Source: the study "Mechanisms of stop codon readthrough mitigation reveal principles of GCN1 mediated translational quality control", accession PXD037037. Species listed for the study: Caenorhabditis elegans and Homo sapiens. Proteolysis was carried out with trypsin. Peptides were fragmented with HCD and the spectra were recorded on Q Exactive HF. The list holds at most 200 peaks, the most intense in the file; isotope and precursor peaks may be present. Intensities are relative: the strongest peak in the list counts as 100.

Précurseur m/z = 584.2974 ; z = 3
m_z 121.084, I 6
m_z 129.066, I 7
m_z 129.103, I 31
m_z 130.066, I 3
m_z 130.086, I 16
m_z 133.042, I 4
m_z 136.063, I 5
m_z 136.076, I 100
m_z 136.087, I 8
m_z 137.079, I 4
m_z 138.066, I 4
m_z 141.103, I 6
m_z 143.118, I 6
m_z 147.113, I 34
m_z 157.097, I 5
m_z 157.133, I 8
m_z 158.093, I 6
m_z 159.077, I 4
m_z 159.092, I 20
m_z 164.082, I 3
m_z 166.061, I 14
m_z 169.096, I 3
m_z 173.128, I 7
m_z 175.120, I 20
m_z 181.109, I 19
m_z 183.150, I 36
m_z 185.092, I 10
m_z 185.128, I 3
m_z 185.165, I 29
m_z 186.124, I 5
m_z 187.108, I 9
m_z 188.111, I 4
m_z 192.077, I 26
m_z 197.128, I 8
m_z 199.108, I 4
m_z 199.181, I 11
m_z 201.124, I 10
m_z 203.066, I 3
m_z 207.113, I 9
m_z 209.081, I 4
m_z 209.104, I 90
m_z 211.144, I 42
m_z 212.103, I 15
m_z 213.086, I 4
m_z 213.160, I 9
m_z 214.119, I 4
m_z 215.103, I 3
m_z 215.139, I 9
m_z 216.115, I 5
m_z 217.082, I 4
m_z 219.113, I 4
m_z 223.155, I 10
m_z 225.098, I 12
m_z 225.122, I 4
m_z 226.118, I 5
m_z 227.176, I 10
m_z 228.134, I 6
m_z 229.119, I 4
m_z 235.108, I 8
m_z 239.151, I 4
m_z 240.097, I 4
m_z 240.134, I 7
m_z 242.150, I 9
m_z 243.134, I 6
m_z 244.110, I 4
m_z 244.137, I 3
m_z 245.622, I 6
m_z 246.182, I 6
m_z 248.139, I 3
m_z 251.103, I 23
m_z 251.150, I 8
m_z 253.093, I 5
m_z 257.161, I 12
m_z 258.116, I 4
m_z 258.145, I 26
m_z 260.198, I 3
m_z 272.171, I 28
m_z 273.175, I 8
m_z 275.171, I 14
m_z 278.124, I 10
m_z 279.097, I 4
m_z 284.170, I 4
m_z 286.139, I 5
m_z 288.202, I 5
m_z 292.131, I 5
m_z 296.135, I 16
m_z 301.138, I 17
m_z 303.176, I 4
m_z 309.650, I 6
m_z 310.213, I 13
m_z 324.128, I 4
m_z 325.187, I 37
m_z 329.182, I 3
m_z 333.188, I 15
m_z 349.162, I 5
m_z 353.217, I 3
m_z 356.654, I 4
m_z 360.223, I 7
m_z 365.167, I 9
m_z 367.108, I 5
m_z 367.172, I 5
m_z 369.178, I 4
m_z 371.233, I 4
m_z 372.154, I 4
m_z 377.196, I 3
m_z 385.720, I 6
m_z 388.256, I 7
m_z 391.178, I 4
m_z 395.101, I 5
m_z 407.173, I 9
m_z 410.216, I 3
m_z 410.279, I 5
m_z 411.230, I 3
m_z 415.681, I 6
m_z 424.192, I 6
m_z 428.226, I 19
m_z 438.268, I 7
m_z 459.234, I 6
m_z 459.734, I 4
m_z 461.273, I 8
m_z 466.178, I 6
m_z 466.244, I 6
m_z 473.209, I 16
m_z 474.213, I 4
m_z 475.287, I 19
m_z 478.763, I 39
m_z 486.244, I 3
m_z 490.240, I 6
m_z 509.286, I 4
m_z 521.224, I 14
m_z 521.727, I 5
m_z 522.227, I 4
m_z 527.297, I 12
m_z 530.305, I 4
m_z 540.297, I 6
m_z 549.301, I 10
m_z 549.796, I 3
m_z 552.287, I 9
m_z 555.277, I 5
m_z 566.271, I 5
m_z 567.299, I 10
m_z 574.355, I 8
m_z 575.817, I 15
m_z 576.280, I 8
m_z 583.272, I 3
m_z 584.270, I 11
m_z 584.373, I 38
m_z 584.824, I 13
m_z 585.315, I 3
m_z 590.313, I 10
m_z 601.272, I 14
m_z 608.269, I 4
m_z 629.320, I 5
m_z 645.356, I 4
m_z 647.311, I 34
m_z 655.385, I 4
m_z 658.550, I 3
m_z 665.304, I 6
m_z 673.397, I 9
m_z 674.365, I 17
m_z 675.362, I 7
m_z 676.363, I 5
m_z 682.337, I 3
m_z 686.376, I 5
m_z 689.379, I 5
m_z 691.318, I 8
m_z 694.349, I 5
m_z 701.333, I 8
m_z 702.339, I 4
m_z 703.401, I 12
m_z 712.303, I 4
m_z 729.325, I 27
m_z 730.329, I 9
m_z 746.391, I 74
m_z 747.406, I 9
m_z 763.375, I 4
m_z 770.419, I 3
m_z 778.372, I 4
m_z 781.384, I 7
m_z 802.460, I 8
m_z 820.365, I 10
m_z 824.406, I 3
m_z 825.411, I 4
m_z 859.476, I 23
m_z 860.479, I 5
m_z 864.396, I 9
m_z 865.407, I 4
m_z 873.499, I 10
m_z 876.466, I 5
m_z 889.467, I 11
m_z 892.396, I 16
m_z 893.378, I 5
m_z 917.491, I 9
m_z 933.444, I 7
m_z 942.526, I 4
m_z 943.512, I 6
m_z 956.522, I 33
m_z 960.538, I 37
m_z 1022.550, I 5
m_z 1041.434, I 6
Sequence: SRNDQQYLGDLTNVK
Conf.: 99%
Elemental formula: C73H119N23O27 | Calculated monoisotopic mass: 1749.8646 Da | Matched intensity: 24% | Bond coverage: 11 of 14 | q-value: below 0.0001
Peak assignments: 147.113 y1, 246.182 y2, 360.223 y3, 461.273 y4, 574.355 y5, 689.379 y6, 746.391 y7, 859.476 y8, 1022.550 y9, 575.817 y10(2+), 473.209 b4, 601.272 b5, 301.138 b5(2+), 729.325 b6, 365.167 b6(2+), 892.396 b7, 129.103 y1-H2O, 130.086 y1-NH3, 567.299 y10-NH3(2+), 292.131 b5-H2O(2+), 712.303 b6-NH3, 356.654 b6-NH3(2+), 701.333 a6, 864.396 a7, 286.139 internal LGD, 329.182 internal LTN, 372.154 internal DQQ, 136.076 immonium Y, 137.079 immonium Y M+1, 474.213 b4 M+1, 702.339 a6 M+1, 730.329 b6 M+1, 860.479 y8 M+1
Another precursor seems to contribute: VLPLVAQDGTR, 2+, precursor 584.84. Ions: 175.120 y1, 213.160 b2, 310.213 b3, 333.188 y3, 647.311 y6, 956.522 y9